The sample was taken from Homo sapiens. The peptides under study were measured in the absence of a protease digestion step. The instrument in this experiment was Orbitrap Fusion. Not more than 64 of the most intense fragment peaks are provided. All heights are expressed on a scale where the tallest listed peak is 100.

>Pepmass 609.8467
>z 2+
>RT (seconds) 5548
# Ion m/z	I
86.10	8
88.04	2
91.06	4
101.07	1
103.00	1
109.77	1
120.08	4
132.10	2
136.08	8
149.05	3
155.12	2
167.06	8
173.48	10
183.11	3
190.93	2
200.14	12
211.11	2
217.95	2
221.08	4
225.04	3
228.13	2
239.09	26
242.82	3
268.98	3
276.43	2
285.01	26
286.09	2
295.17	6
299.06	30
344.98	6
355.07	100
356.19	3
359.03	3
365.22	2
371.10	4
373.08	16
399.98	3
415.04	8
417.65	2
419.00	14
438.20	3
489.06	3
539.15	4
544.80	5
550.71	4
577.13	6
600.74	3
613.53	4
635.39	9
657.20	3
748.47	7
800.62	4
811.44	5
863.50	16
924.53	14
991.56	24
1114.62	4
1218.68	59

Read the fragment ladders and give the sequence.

A precursor at m/z 609.8467 with charge 2+ means a neutral mass of 1217.679 Da.

The y ladder begins at 19.018 (water plus a proton) and is read from the C-terminus:
y1 132.10: +113.08 = L/I
y2 295.17: +163.07 = Y
y? 635.39: +340.22 = a gap that this step does not resolve
y? 748.47: +113.08 = L/I
y? 863.50: +115.03 = D
y? 991.56: +128.06 = Q
From the end of the y ladder to the whole peptide (MH+): 227.13 = perhaps A + R, or L/I + N, or Q + V (order unknown)

b ladder, read from the N-terminal end, beginning with a proton (1.007):
b2 228.13: +227.12 = perhaps A + R, or L/I + N, or Q + V (order unknown)
b3 356.19: +128.06 = Q
b? 811.44: +455.25 = a gap that this step does not resolve
b? 924.53: +113.09 = L/I
Gap from the last b ion to MH+ - H2O: 276.15 = perhaps L/I + Y (order unknown)

b 811.44 plus y 635.39 differs from the neutral mass plus two protons by 227.14 = perhaps A + R, or L/I + N, or Q + V (order unknown)

What the steps support is [227.12]QDL[227.14]LYL; they leave the rest open. Any L could be I.

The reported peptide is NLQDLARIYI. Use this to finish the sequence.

NL accounts for the 227.12 gap (calc. 227.127).
AR accounts for the 227.14 gap (calc. 227.138).
The whole peptide comes to 1217.677 Da, against 1217.679 measured.

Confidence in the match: 0.98
Peak labels: 1218.68 = p, 991.56 = y8, 863.50 = y7, 924.53 = b8, 200.14 = a2, 635.39 = y5, 136.08 = imm(Y), 86.10 = imm(L/I), 748.47 = y6, 295.17 = y2, 811.44 = b7, 356.19 = b3, 228.13 = b2, 88.04 = imm(D), 211.11 = b2-NH3, 132.10 = y1, 101.07 = imm(Q)